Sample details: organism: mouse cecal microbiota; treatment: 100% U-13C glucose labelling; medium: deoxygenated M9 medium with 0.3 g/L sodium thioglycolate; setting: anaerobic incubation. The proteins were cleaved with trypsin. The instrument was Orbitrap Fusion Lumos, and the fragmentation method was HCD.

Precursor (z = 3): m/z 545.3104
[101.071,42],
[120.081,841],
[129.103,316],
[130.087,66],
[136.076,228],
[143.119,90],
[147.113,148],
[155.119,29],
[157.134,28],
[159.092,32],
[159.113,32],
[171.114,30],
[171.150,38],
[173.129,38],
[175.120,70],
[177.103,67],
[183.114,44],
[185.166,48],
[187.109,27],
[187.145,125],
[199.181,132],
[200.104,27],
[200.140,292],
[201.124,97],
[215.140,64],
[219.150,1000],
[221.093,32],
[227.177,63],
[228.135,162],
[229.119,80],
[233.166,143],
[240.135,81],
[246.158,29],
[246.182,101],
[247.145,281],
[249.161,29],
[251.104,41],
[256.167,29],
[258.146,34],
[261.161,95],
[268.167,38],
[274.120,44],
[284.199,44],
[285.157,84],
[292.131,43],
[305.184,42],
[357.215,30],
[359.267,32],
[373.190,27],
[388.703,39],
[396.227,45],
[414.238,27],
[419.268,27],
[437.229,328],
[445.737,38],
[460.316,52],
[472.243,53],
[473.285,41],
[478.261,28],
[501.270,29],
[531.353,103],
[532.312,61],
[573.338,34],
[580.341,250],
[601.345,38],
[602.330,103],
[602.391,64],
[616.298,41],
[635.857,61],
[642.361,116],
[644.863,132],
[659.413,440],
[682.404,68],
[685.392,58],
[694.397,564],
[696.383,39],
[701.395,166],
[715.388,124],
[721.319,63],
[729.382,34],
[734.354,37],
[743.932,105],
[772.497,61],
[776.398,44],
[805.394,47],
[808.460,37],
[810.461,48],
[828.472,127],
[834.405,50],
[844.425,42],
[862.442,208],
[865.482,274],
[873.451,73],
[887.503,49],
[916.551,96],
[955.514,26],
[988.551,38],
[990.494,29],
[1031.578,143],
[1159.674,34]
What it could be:
1. FVVEKDGSIGAATIVK | 99%
Calculated mass: 1632.9087 Da
Mass error: +0.4 ppm
Explained intensity: 58%
Order not shown by the fragments: G7-S8
Assignments:
120.081  imm F
129.103  y1-H2O
130.087  y1-NH3
143.119  internal IG-CO
147.113  y1
171.114  internal IG
173.129  internal SI-CO
183.114  internal SI-H2O
187.145  internal TI-CO
200.104  internal GAA
201.124  internal SI
215.140  internal TI
219.150  a2
229.119  internal VE
240.135  internal EK-H2O
246.182  y2
247.145  b2
258.146  internal EK
357.215  internal VEK
359.267  y3
460.316  y4
472.243  internal VEKD
531.353  y5
580.341  y12²⁺
602.391  y6
635.857  y13-H2O²⁺
644.863  y13²⁺
659.413  y7
685.392  y14-H2O²⁺
694.397  y14²⁺
743.932  y15²⁺
772.497  y8
844.425  b8-H2O
862.442  b8
916.551  y10
1031.578  y11
1159.674  y12
Likely co-fragmented peptide: FLINQANIR (2+), giving y1 175.120, b2 261.161, y4 473.285, y5 601.345, y6 715.388, y7 828.472